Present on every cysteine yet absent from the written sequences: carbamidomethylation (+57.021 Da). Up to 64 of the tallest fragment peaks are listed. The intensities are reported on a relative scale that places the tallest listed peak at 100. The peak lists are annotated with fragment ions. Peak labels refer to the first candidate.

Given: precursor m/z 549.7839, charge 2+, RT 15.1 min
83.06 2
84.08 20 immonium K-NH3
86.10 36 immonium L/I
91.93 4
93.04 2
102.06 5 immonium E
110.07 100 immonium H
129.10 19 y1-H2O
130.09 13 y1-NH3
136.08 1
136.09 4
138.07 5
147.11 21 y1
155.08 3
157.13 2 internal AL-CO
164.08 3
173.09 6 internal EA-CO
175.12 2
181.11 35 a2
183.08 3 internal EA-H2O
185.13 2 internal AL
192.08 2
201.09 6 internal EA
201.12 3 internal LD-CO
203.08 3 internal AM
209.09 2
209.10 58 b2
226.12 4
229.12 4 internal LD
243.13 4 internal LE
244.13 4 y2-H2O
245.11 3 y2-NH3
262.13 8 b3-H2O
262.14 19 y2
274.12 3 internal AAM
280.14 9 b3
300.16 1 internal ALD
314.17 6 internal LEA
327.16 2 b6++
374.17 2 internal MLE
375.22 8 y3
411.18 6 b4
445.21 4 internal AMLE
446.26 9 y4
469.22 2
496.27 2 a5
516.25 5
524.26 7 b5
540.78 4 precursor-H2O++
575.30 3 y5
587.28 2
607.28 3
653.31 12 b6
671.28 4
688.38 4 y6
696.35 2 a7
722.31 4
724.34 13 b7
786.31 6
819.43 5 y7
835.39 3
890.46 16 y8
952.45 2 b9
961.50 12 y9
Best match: HAAMLEALDK 99%
Share of listed intensity explained: 89%; Protein's organism: Coprothermobacter proteolyticus; Measured neutral mass: 1097.553 Da

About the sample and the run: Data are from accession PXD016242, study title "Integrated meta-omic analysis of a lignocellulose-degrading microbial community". Experimental condition: organism: SEM1b microbial consortium (Ruminiclostridium thermocellum, Coprothermobacter proteolyticus, Methanothermobacter thermautotrophicus and others); material: cells from culture; medium: spruce cellulose medium; time: 13 h. The protease used was trypsin. Fragment spectra were generated by HCD and measured on Q Exactive.